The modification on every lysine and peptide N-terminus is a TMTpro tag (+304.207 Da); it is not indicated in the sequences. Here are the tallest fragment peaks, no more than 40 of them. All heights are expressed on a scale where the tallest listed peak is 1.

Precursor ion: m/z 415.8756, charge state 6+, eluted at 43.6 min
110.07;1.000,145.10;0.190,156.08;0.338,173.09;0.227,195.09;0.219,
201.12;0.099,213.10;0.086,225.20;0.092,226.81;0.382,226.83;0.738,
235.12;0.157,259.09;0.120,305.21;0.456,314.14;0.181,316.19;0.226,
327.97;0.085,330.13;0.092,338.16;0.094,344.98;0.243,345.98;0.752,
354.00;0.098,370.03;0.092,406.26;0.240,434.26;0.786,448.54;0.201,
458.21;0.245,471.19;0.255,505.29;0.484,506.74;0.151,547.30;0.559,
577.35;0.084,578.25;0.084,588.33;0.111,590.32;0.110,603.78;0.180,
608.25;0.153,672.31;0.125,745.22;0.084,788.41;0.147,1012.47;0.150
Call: EATAEEVLHGHPHGLHGNSGH 0.99
Monoisotopic mass: 2489.2121 Da | Cleavages seen: 10 of 20 | Protein match: Peptidyl-prolyl cis-trans isomerase (B9G79_16630, A0A1Z3NCB3) | Location: 137-157 | Observed mass: 2489.210 Da | Order not shown by the fragments: T3-L8, G10-H11, H13-L15, G17-S19
Matched peaks: 156.08 y(1); 213.10 y(2); 471.19 y(5); 608.25 y(6); 458.21 y(9)^2; 1012.47 y(10); 506.74 y(10)^2; 338.16 y(10)^3; 603.78 y(12)^2; 672.31 y(13)^2; 448.54 y(13)^3; 434.26 b(1); 505.29 b(2); 788.41 b(12)^2; 195.09 y(2)-H2O; 588.33 b(3)-H2O; 406.26 a(1); 145.10 internal-AT-CO; 173.09 internal-AT; 235.12 internal-HP; 259.09 internal-EE; 330.13 internal-AEE; 110.07 H immonium; 305.21 cleaved tag

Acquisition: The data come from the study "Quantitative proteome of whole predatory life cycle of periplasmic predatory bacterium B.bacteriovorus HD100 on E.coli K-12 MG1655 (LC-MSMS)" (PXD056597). Sample source (organism): Bdellovibrio bacteriovorus HD100. The enzyme used for digestion was trypsin. Which instrument? Orbitrap Fusion Lumos.